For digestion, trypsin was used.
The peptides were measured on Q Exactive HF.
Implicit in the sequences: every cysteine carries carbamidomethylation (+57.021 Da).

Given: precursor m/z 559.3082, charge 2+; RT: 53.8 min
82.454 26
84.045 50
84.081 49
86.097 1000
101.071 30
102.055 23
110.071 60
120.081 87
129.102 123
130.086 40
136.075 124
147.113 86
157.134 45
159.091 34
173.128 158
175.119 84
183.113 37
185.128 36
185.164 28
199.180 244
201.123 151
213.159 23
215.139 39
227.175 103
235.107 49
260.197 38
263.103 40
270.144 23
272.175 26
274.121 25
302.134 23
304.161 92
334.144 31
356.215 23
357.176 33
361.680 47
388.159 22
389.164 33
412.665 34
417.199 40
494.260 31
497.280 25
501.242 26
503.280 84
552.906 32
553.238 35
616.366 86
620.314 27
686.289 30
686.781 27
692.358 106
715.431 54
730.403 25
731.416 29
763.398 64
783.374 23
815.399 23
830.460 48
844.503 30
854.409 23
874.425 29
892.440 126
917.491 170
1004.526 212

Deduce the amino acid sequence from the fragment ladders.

Given a precursor m/z of 559.3082 and a charge of 2+, the neutral mass equals 1116.602 Da.

y-ion ladder, read starting at the C-terminus, from H2O plus a proton (19.018):
y1 147.113: +128.095 = K
y2 260.197: +113.084 = L/I
y4 503.280: +243.083 = a mass that would fit D + Q, or E + N, or G + W
y5 616.366: +113.086 = L/I
y6 715.431: +99.065 = V
y7 830.460: +115.029 = D
y8 917.491: +87.031 = S
y9 1004.526: +87.035 = S
Gap between the last y ion and the whole peptide (MH+): 113.08 = L/I

The steps fix LSSDVL(243.083 Da)LK, where a mass stands for residues that they leave open. Any L could be I.

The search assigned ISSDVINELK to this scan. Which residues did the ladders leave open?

NE accounts for the 243.083 gap (calc. 243.086).
Its calculated mass is 1116.603 Da, and the precursor gives 1116.602.

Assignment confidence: 99%
Assigned peaks:
147.113 → y1 +K
260.197 → y2 +L
503.280 → y4 +NE
616.366 → y5 +I
715.431 → y6 +V
830.460 → y7 +D
917.491 → y8 +S
1004.526 → y9 +S
201.123 → b2 +IS
129.102 → y1-H2O
130.086 → y1-NH3
183.113 → b2-H2O
270.144 → b3-H2O
173.128 → a2
185.164 → internal VI-CO
213.159 → internal VI
302.134 → internal SDV
357.176 → internal INE
389.164 → internal SSDV
84.045 → imm(E-H2O)
84.081 → imm(K-NH3)
86.097 → imm(L/I)
102.055 → imm(E)